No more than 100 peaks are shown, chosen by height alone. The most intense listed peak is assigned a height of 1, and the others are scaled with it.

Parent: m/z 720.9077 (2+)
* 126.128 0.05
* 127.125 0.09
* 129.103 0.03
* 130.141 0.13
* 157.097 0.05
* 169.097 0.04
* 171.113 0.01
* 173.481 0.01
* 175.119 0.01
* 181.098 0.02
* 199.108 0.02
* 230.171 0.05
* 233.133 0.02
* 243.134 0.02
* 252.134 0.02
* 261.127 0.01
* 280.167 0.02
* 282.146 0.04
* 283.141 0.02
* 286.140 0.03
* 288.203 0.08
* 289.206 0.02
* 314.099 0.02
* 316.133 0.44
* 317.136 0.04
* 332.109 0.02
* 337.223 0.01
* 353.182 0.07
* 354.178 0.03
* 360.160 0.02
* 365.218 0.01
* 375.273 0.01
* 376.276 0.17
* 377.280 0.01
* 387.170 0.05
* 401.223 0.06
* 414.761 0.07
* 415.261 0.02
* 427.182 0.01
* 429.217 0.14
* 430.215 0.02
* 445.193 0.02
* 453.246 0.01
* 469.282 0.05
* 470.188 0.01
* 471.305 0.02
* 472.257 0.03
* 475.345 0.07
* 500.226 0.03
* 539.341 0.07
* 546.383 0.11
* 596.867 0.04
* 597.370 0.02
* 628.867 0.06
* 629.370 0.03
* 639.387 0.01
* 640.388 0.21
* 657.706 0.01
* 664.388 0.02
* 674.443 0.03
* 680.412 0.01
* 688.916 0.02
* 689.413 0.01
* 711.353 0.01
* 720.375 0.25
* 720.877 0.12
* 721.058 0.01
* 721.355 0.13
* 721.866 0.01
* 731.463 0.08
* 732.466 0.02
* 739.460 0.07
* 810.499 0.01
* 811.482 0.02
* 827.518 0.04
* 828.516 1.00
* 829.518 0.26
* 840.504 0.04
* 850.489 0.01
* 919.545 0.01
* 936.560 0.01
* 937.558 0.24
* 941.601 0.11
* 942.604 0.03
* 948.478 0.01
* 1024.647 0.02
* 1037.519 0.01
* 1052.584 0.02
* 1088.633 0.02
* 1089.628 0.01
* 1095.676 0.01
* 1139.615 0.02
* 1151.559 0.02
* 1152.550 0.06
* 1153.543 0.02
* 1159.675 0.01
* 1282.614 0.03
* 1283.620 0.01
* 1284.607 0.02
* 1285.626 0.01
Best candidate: (ac)-AAPAM(ox)LPGQAVK(tmt) - high
Modified residues: acetylation on the N-terminus, oxidation on M5 and a TMT 6/10/11-plex tag on K12
Formula: C61[13C]4H110N15[15N]O18S
Precursor mass error: -0.1 ppm
Matched intensity: 62%
Order not fixed by the main ion series: none
Peak assignments: 126.128 = reporter | 127.125 = reporter | 130.141 = reporter | 157.097 = a2 | 169.097 = int(AP) | 171.113 = int(AV) | 230.171 = whole tag | 233.133 = int(M(ox)L-CO) | 261.127 = int(M(ox)L) | 282.146 = b3 | 283.141 = int(PGQ) | 316.133 = int(PAM(ox)) | 317.136 = int(PAM(ox)) M+1 | 353.182 = b4 | 354.178 = int(PGQA) | 376.276 = y1 | 377.280 = y1 M+1 | 387.170 = int(APAM(ox)) | 414.761 = y6++ | 415.261 = y6++ M+1 | 429.217 = int(PAM(ox)L) | 453.246 = int(PGQAV) | 471.305 = y7++ | 475.345 = y2 | 546.383 = y3 | 596.867 = y10-CH4SO++ | 597.370 = y10-CH4SO++ M+1 | 628.867 = y10++ | 629.370 = y10++ M+1 | 664.388 = y11++ | 674.443 = y4 | 731.463 = y5 | 732.466 = y5 M+1 | 811.482 = y6-NH3 | 828.516 = y6 | 829.518 = y6 M+1 | 941.601 = y7 | 942.604 = y7 M+1 | 1088.633 = y8 | 1089.628 = y8 M+1 | 1095.676 = y9-CH4SO | 1159.675 = y9

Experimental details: In terms of species, the sample is from Chlamydomonas reinhardtii. Conditions of this sample: material: extracellular vesicles from culture medium. Protein digestion was performed with trypsin. Fragmentation: HCD; instrument: Orbitrap Fusion.